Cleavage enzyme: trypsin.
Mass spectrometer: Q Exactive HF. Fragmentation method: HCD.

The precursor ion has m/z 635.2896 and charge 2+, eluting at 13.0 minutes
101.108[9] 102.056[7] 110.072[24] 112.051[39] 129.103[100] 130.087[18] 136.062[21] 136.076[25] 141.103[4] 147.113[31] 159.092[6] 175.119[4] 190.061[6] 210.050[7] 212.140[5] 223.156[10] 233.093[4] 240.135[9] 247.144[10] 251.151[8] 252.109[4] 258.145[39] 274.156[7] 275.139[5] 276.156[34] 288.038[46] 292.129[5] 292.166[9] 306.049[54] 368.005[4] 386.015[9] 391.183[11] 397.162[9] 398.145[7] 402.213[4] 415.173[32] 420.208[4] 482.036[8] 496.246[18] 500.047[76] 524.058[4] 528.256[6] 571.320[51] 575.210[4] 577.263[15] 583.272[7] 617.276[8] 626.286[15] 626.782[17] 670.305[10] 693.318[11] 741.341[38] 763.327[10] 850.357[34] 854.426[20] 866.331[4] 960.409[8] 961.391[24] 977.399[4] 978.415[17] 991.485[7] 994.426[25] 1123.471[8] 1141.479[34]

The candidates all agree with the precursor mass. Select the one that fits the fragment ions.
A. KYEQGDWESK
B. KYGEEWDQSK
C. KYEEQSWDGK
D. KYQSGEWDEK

D fits best.

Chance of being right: 99%
Identified fragments:
ion	m/z
y1-H2O	129.103
y2-H2O	258.145
y7	850.357
y9	1141.479
y2	276.156
y1	147.113
b8	994.426
immonium Y	136.076
y8-NH3	961.391
y1-NH3	130.087
precursor-NH3²⁺	626.782
y8	978.415
y4	577.263
precursor-H2O²⁺	626.286
y3	391.183
b6	693.318
y6	763.327
b2	292.166
a1	101.108
y8-H2O	960.409
b9	1123.471
immonium E	102.056
b2-H2O	274.156
immonium W	159.092
b2-NH3	275.139
b8-NH3	977.399
b3-H2O	402.213